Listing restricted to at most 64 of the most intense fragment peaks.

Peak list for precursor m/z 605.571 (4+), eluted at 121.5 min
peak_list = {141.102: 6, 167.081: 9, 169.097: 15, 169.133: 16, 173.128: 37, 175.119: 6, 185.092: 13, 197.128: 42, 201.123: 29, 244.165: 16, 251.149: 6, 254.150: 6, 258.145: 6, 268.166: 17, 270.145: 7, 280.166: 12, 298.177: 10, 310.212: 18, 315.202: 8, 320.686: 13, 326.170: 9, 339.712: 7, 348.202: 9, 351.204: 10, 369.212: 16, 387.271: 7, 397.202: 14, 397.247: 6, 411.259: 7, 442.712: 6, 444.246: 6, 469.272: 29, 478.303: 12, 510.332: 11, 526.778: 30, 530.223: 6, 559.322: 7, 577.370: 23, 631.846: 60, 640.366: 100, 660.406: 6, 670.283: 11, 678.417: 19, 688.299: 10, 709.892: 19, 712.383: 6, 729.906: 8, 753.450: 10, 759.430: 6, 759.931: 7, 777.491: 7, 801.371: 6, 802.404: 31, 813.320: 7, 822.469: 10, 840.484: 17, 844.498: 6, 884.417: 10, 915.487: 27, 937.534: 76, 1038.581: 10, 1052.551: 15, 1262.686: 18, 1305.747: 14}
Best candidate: PATMETGLTVGVPLHINEGDVLR (99%)
Elemental formula: C105H175N29O34S
Monoisotopic mass: 2418.2577 Da
Matched intensity: 35%
Organism: Bdellovibrio bacteriovorus
Matched peaks:
631.846,y11++
802.404,y7
526.778,y9++
915.487,y8
709.892,y13++
1262.686,y11
310.212,internal-VPL
1052.551,y9
169.097,b2
280.166,y5++
670.283,b7-H2O
688.299,b7
884.417,b9-H2O
348.202,internal-PLH
559.322,y5
387.271,y3
270.145,b3
759.931,y14++ isotope
759.430,y14++
254.150,internal-GVP
141.102,a2
530.223,b5
175.119,y1
258.145,internal-TVG
801.371,b8

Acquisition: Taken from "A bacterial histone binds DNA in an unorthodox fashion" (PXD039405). Digestion protease: trypsin. Precursor fragmentation: HCD.